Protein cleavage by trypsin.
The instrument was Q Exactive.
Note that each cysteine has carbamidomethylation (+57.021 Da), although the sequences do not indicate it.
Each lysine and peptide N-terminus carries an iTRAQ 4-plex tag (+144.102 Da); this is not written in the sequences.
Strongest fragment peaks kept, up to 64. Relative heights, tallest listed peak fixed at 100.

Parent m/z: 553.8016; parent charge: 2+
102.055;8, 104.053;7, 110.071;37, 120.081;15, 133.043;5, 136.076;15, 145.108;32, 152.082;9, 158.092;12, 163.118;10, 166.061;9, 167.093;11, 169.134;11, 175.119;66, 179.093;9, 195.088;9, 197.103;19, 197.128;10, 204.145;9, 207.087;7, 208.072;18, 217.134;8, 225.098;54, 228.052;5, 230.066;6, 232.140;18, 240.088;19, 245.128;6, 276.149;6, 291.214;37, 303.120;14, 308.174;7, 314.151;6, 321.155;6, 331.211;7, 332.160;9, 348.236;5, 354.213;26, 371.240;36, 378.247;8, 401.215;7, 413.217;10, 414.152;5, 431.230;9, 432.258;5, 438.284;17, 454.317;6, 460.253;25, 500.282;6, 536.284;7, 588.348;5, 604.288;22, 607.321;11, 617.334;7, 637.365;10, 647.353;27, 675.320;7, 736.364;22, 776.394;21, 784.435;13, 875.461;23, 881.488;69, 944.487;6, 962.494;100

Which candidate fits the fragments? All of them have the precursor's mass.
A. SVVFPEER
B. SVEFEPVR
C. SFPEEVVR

Candidate B. The counts of b and y ions that match are 5 for A, 11 for B and 3 for C.

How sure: 0.99
Assigned peaks:
175.119: y1
371.240: y3
500.282: y4
647.353: y5
776.394: y6
875.461: y7
232.140: b1
331.211: b2
460.253: b3
607.321: b4
736.364: b5
158.092: y1-NH3
354.213: y3-NH3
204.145: a1
432.258: a3
102.055: imm E
120.081: imm F
145.108: cleaved tag